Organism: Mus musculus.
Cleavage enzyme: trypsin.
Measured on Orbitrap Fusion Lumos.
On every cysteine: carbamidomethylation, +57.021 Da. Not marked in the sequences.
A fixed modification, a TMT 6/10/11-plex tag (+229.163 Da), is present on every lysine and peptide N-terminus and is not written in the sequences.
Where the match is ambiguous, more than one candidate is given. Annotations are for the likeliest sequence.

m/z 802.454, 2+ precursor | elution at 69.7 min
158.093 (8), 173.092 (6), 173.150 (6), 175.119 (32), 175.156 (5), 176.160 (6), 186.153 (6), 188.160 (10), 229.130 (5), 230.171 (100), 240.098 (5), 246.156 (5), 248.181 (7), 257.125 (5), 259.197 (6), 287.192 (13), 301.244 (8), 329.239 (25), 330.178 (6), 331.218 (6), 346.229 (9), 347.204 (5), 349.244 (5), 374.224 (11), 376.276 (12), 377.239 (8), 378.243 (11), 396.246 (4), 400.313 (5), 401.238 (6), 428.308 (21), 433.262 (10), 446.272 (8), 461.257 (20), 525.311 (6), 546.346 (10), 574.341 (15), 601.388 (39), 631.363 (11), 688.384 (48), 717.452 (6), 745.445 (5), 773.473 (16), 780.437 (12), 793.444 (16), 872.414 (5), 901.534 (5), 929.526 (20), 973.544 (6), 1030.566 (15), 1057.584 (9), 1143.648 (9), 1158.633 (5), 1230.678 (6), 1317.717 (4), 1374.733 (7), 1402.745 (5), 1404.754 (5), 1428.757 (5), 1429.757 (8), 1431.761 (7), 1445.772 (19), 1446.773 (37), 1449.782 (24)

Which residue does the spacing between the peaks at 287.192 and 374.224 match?
A difference of 87.032 is observed; it matches serine (S), residue mass 87.032.

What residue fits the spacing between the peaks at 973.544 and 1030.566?
It works out to 57.022, which fits glycine (G) (residue mass 57.021).

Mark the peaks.
  158.09 y1-NH3+
  175.12 y1+
  229.13 y2-NH3+
  230.17 whole tag
  246.16 y2+
  259.20 a1+
  287.19 b1+
  330.18 y3-NH3+
  346.23 a2+
  347.20 y3+
  374.22 b2+
  433.26 a3+
  446.27 y4+
  461.26 b3+
  546.35 a4+
  574.34 b4+
  631.36 b5+
  688.38 b6+
  793.44 p-H2O++
  901.53 a8+
  929.53 b8+
  973.54 y9+
  1030.57 y10+
  1057.58 b9+
  1143.65 y11+
  1158.63 b10+
  1230.68 y12+
  1317.72 y13+

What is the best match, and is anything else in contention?
* GSSLGGLQQTVTAR, 99%